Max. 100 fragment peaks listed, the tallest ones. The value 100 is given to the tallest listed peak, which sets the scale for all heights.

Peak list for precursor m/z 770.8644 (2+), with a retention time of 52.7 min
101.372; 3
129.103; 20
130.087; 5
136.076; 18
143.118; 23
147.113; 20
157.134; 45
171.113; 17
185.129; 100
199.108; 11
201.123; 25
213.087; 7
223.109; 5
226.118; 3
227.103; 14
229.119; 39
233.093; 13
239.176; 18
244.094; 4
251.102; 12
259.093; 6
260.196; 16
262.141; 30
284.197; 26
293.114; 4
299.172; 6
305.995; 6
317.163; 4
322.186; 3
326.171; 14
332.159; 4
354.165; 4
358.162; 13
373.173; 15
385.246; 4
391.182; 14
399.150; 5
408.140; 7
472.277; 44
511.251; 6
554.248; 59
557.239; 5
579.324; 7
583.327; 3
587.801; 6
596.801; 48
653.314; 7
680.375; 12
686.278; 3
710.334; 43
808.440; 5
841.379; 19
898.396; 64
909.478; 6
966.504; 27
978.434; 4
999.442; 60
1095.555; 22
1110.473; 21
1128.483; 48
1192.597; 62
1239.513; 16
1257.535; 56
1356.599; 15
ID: LAVEETGMGVYEDK (99%)
Modified residues: none | Calculated mass: 1539.7127 Da | Share of listed intensity explained: 67% | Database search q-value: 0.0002 | From protein: Succinate-semialdehyde dehydrogenase (NAD(P)+) (sucD, Q185L7) | Measured neutral mass: 1539.714 Da
Identified fragments: 129.103 y1-H2O; 130.087 y1-NH3; 136.076 Y immonium; 143.118 AV-CO internal; 147.113 y1; 157.134 a2; 171.113 AV internal; 185.129 b2; 201.123 VE-CO internal; 229.119 VE internal; 259.093 EE internal; 262.141 y2; 284.197 b3; 293.114 YE internal; 358.162 VEE internal; 373.173 y3-H2O; 391.182 y3; 408.140 YED internal; 554.248 y4; 653.314 y5; 710.334 y6; 841.379 y7; 898.396 y8; 999.442 y9; 1110.473 y10-H2O; 1128.483 y10; 1239.513 y11-H2O; 1257.535 y11; 1356.599 y12

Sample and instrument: This one is from Clostridioides difficile 630. Recorded for this sample: strain: 630; material: spores; extract: total spore proteins, urea 8 M. Proteolysis was carried out with trypsin. Fragmentation: HCD; instrument: Q Exactive HF.